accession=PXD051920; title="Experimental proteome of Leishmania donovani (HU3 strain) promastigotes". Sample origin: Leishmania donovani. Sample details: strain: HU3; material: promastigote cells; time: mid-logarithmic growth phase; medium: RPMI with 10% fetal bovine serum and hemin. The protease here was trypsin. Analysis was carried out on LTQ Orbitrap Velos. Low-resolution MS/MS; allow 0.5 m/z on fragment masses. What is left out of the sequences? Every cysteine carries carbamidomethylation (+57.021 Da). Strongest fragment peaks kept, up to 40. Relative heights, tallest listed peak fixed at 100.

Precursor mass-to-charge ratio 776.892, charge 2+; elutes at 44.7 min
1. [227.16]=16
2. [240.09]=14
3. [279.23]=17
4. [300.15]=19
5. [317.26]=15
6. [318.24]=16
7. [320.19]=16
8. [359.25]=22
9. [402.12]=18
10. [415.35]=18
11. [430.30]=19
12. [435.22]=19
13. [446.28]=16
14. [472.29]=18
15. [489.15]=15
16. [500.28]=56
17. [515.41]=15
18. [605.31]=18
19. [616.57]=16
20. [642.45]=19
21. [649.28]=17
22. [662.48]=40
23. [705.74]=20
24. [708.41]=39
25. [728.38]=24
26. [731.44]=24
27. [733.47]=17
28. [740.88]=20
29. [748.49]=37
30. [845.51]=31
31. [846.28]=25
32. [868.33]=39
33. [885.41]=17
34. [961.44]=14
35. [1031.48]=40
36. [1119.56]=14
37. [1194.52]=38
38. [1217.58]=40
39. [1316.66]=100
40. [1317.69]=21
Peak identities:
* 359.25 = y3 +PSR
* 430.30 = y4 +A
* 845.51 = y9
* 1031.48 = y11 +AD
* 1217.58 = y13 +VS
* 1316.66 = y14 +V
* 435.22 = b4
* 708.41 = b7 +SAD
* 1194.52 = b13
* 318.24 = b3-H2O
* 1317.69 = y14 iso1
First choice: HVVVSADGTADAAPSR (99%)
Formula: C64H105N21O24
Intensity explained: 38%
Bonds covered: 7 of 15
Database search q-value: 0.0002
Observed mass: 1551.769 Da